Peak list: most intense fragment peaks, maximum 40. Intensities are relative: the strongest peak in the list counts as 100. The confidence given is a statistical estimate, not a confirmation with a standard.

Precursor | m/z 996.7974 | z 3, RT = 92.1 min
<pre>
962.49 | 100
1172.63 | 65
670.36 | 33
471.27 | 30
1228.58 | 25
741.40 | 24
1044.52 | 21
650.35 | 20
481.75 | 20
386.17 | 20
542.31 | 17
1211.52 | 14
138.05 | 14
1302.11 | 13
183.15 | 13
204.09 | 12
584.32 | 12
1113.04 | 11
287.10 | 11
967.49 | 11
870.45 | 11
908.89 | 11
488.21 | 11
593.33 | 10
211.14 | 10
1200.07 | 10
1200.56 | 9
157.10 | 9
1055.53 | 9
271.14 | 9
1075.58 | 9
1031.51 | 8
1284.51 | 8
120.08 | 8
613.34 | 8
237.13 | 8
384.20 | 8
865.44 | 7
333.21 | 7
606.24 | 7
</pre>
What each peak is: y3 at 333.21, y5 at 593.33, y6 at 650.35, y8 at 865.44, y9 at 962.49, y9 2+ at 481.75, y10 at 1075.58, y11 at 1172.63, y17 2+ at 967.49, y18 2+ at 1031.51, y19 2+ at 1113.04, y20 2+ at 1200.07, y21 2+ at 1228.58, y22 2+ at 1302.11, b2 at 157.10, b3 at 271.14, b4 at 386.17, b10 at 1211.52, int(PL-CO) at 183.15, int(PL) at 211.14, int(GND) at 287.10, immonium F at 120.08
Call: VGNDFGC[+71.0371]YQRPYC[+57.0215]NAPLPSQGPYSVK
Conf.: probable, 90%
Modifications: propionamide on C7 and carbamidomethylation on C13
Chemical formula: C132H194N36O40S2
Theoretical neutral mass: 2987.3694 Da
Mass error: +0.3 ppm
Share of listed intensity explained: 62%
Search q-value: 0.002
Taxon: Mus musculus
Measured neutral mass: 2987.370 Da

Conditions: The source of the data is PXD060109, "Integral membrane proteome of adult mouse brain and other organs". Taxon: Mus musculus. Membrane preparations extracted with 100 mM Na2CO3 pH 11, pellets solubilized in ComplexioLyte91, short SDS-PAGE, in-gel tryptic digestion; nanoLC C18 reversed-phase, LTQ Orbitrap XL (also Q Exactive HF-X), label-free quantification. Conditions of this sample: genotype: wild type; material: bladder; extract: integral membrane fraction (carbonate-extracted); time: adult. Enzyme: trypsin.